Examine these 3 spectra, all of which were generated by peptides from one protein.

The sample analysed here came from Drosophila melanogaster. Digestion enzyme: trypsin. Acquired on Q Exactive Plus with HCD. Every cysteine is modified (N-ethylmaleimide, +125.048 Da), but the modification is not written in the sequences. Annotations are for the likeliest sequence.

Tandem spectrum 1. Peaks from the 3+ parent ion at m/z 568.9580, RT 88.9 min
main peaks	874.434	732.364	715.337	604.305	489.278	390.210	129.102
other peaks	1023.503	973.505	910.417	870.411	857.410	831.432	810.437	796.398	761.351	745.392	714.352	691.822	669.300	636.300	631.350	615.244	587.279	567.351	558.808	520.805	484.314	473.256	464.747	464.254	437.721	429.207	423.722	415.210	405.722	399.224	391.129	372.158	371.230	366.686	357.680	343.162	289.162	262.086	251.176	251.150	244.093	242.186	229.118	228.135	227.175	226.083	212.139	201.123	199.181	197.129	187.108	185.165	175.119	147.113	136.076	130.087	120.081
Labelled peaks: 175.119 y1 +R | 289.162 y2 +N | 390.210 y3 +T | 489.278 y4 +V | 604.305 y5 +D | 732.364 y6 +Q | 366.686 y6++ | 831.432 y7 +V | 796.398 y13++ | 242.186 b2 +LK | 371.230 b3 +E | 484.314 b4 +I | 631.350 b5 +M[Oxidation] | 745.392 b6 +N | 874.434 b7 +E | 437.721 b7++ | 973.505 b8 +V | 587.279 y5-NH3 | 714.352 y6-H2O | 715.337 y6-NH3 | 357.680 y6-H2O++ | 567.351 b5-CH4SO | 810.437 b7-CH4SO | 857.410 b7-NH3 | 429.207 b7-NH3++ | 201.123 internal VT | 226.083 internal NE-H2O | 228.135 internal VQ | 229.118 internal EV | 244.093 internal NE | 262.086 internal M[Oxidation]N | 343.162 internal NEV | 391.129 internal M[Oxidation]NE
Sequences that fit: {"LKEIM[Oxidation]NEVQDVTNR": "99%"}

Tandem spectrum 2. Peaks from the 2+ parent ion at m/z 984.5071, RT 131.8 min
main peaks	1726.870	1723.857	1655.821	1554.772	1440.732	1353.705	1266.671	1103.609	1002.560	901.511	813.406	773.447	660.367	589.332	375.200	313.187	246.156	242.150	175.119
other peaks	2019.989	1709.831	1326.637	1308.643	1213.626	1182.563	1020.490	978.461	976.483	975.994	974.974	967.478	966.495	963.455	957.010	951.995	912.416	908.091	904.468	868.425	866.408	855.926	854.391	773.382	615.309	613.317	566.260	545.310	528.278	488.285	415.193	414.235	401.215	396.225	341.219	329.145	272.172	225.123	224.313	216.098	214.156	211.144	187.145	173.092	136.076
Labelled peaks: 175.119 y1 +R | 246.156 y2 +A | 375.200 y3 +E | 488.285 y4 +L | 589.332 y5 +T | 660.367 y6 +A | 773.447 y7 +I | 901.511 y8 +Q | 1002.560 y9 +T | 1103.609 y10 +T | 1266.671 y11 +Y | 1353.705 y12 +S | 1440.732 y13 +S | 1554.772 y14 +N | 1655.821 y15 +T | 1726.870 y16 +A | 242.150 b2 +LQ | 313.187 b3 +A | 414.235 b4 +T | 528.278 b5 +N | 615.309 b6 +S | 1308.643 b12 | 1709.831 y16-NH3 | 225.123 b2-NH3 | 396.225 b4-H2O | 214.156 a2 | 975.994 prec-NH3++ | 173.092 internal AT | 216.098 internal TN | 415.193 internal QATN | 136.076 imm. Y
Sequences that fit: {"LQATNSSYTTQIATLEAR": "99%"}

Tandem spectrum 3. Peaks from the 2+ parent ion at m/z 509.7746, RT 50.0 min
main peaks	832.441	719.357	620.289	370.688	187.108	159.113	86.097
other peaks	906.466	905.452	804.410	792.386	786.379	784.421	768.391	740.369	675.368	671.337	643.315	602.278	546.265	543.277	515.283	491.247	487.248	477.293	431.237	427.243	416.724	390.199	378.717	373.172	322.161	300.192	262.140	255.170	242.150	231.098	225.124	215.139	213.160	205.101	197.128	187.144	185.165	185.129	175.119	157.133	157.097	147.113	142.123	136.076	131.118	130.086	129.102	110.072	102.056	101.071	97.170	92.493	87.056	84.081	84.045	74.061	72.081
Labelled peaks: 147.113 y1 +K | 262.140 y2 +D | 390.199 y3 +Q | 491.247 y4 +T | 620.289 y5 +E | 719.357 y6 +V | 832.441 y7 +L | 416.724 y7++ | 187.108 b2 +SV | 300.192 b3 +L | 129.102 y1-H2O | 130.086 y1-NH3 | 373.172 y3-NH3 | 602.278 y5-H2O | 159.113 a2 | 185.165 internal VL-CO | 213.160 internal VL | 231.098 internal ET | 72.081 imm. V | 74.061 imm. T | 84.045 imm. E-H2O | 84.081 imm. K-NH3 | 86.097 imm. L/I | 101.071 imm. Q | 102.056 imm. E
Sequences that fit: {"SVLVETQDK": "99%"}

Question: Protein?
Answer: Golgin-245 (Golgin245, Q9W1R3).

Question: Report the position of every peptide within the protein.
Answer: SVLVETQDK (185-193), LQATNSSYTTQIATLEAR (1046-1063), LKEIMNEVQDVTNR (1372-1385).

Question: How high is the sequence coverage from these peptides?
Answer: 3% (41 of 1489 residues).